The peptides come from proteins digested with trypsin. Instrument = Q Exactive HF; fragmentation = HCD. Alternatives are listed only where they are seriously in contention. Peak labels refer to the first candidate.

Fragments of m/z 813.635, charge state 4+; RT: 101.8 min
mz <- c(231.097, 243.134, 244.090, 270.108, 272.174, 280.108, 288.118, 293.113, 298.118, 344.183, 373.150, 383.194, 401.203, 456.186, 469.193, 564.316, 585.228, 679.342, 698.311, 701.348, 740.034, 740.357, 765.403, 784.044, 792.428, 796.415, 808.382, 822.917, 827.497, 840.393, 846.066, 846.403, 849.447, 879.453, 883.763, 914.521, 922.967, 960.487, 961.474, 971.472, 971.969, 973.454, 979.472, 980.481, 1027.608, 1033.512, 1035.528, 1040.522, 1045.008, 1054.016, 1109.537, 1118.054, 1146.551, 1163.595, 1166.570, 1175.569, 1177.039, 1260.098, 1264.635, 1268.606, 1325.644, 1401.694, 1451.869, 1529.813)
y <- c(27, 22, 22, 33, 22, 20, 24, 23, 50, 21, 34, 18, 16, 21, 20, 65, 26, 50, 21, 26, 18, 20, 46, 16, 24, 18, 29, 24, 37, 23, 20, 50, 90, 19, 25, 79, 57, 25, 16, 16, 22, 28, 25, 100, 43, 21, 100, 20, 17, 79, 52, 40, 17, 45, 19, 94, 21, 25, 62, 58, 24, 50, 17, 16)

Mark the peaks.
m/z 1035.53: y8
m/z 980.48: y16²⁺
m/z 1175.57: y19²⁺
m/z 849.45: y7
m/z 1054.02: y17²⁺
m/z 564.32: y4
m/z 1264.64: y10
m/z 1268.61: y20²⁺
m/z 922.97: y15²⁺
m/z 1109.54: y18-NH3²⁺
m/z 1401.69: y11
m/z 846.40: y20³⁺ 13C
m/z 679.34: y5
m/z 298.12: b2-H2O
m/z 765.40: y12²⁺
m/z 1163.60: y9
m/z 1118.05: y18²⁺
m/z 373.15: b3
m/z 270.11: internal GTE-H2O
m/z 231.10: internal TE
m/z 701.35: y11²⁺
m/z 585.23: b5-H2O
m/z 883.76: y21³⁺
m/z 979.47: y24³⁺
m/z 1260.10: y20-NH3²⁺
m/z 792.43: y6
m/z 288.12: internal GTE
m/z 822.92: y13²⁺
m/z 971.97: y16-NH3²⁺
m/z 243.13: internal EL
m/z 456.19: b4-H2O
m/z 344.18: internal TEL
m/z 698.31: b6-H2O
m/z 846.07: y20³⁺
m/z 879.45: y14²⁺
m/z 1166.57: y19-H2O²⁺
m/z 1045.01: y17-H2O²⁺
m/z 1146.55: y9-NH3
m/z 1529.81: y12
m/z 401.20: internal GTEL
m/z 784.04: y19³⁺
m/z 971.47: y16-H2O²⁺

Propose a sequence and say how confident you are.
[+42.0106]-SWGTELWDQFDSLDKHTQWGIDFLER (confident, 99%)

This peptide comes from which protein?
Formin-binding protein 1-like (FNBP1L, Q5T0N5), residues 2 to 27.

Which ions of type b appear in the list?
b3.